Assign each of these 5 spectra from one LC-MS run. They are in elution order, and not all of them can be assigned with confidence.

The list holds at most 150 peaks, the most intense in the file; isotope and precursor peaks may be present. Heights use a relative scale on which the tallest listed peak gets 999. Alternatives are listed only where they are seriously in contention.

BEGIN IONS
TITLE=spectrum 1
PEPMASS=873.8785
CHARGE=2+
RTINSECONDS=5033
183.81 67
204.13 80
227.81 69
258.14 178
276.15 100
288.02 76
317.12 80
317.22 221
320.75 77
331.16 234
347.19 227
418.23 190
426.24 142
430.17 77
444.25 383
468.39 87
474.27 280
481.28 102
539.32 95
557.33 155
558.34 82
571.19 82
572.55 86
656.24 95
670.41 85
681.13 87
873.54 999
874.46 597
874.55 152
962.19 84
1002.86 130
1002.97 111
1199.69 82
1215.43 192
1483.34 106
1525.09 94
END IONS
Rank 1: none found

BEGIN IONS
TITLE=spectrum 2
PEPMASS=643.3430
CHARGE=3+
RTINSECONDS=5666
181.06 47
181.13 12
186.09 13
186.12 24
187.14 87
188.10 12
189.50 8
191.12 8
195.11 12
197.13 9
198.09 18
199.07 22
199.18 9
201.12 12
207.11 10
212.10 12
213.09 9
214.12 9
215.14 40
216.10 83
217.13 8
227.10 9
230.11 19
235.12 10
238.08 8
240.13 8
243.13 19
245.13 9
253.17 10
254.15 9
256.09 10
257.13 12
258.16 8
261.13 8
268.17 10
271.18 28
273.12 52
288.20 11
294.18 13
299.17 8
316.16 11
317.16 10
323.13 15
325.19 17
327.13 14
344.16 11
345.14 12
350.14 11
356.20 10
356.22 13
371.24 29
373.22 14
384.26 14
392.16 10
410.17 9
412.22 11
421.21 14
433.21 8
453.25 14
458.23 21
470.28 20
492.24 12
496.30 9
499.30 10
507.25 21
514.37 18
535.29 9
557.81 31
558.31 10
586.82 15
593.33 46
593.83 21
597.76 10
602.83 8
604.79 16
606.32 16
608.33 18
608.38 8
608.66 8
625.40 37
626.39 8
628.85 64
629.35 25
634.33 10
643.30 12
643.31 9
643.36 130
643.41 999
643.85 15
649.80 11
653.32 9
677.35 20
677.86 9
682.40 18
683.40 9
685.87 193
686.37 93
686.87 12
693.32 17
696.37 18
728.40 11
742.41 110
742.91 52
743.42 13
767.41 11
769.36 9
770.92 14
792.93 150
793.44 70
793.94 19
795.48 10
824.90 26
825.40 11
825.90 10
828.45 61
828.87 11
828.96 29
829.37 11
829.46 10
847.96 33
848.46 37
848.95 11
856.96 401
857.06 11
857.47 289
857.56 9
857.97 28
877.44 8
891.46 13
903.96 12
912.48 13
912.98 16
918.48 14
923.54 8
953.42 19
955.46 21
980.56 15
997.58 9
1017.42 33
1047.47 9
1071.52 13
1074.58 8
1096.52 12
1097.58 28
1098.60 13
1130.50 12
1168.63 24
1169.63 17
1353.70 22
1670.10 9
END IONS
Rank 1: not identified

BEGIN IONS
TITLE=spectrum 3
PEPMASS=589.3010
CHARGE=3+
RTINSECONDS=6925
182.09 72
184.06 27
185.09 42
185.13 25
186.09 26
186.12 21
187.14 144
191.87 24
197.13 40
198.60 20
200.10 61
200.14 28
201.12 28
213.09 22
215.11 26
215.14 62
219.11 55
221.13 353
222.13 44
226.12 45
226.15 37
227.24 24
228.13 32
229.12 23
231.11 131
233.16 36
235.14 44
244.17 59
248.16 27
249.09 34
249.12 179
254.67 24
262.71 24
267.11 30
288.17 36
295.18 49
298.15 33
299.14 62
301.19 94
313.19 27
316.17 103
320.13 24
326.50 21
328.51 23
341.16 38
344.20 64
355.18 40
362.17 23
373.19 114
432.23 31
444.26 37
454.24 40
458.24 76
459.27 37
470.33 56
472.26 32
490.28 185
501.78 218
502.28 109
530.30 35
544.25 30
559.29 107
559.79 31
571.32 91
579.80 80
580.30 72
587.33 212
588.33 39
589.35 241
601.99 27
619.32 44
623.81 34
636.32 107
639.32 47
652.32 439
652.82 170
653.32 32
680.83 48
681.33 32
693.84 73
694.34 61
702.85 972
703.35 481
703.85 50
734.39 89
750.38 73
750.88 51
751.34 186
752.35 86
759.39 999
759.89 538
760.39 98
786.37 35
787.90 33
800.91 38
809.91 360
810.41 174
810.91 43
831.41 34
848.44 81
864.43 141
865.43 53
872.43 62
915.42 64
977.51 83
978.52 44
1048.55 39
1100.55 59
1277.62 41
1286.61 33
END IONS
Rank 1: none found

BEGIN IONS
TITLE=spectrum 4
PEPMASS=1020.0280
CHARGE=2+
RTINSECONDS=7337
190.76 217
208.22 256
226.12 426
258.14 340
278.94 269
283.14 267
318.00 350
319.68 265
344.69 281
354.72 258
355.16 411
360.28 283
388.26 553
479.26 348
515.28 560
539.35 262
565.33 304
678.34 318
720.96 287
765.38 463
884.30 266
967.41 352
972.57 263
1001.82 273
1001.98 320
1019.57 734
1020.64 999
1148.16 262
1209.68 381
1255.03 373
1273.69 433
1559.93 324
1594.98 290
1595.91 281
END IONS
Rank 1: none found

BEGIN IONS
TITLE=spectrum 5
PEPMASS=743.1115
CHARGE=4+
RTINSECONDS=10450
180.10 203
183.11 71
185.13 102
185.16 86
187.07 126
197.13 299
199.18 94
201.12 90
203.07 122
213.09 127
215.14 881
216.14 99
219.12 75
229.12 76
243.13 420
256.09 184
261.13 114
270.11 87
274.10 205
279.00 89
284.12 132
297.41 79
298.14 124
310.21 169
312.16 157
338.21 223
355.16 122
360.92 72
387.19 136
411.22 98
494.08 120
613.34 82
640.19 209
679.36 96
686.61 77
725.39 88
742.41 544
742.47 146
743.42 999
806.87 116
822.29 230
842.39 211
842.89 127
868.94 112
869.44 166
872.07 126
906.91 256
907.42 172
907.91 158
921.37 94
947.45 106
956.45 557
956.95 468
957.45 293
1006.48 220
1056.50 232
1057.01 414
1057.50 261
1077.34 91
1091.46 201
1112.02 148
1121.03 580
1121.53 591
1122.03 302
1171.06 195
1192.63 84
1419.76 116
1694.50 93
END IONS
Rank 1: no reliable match

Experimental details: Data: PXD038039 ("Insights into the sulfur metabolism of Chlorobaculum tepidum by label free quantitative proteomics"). The specimen is from Chlorobaculum tepidum TLS. Experimental condition: material: whole cell lysate; time: 40 hours post incubation. The digesting enzyme was trypsin. Fragmentation was done with HCD.